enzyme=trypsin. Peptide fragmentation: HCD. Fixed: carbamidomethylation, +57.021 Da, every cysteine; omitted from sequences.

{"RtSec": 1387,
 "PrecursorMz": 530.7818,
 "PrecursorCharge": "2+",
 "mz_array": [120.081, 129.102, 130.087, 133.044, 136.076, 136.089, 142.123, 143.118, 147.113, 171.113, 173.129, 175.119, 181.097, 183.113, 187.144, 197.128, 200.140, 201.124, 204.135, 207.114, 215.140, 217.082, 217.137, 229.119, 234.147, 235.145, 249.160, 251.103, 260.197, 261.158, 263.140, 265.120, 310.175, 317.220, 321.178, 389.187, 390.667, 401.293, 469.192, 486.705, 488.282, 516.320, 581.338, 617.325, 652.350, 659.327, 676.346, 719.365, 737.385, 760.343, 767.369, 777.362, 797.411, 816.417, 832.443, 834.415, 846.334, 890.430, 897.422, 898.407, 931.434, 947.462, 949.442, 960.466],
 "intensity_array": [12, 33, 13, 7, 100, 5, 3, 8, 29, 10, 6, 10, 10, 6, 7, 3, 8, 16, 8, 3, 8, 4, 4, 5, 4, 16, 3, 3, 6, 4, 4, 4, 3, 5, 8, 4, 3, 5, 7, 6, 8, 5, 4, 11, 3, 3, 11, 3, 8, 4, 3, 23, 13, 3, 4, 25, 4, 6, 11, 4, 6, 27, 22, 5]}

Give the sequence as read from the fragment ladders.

The 2+ precursor at m/z 530.7818 corresponds to a neutral mass of 1059.549 Da.

y ions read from the C-terminal end; the starting point is water plus a proton (19.018):
y1 147.113: +128.095 = K
y2 204.135: +57.022 = G
y3 317.220: +113.085 = L/I
y5 488.282: +171.062 = maybe G + N; order not shown
y6 617.325: +129.043 = E
y7 777.362: +160.037 = C(+57.02)
y8 890.430: +113.068 = L/I
y9 947.462: +57.032 = G
MH+ minus the last y ion: 113.09 = L/I

Partial sequence: LGLCE<171.062>LGK. Each L may be isoleucine.

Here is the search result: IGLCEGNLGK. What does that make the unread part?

GN accounts for the 171.062 gap (calc. 171.064).
Total: 1059.538 Da calculated, 1059.549 Da from the precursor.

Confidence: 90%
Assignments: 129.102: y1-H2O, 130.087: y1-NH3, 133.044: immonium C(cam), 143.118: a2, 147.113: y1, 171.113: b2, 204.135: y2, 317.220: y3, 389.187: y7++, 488.282: y5, 617.325: y6, 777.362: y7, 890.430: y8, 897.422: b9-NH3, 947.462: y9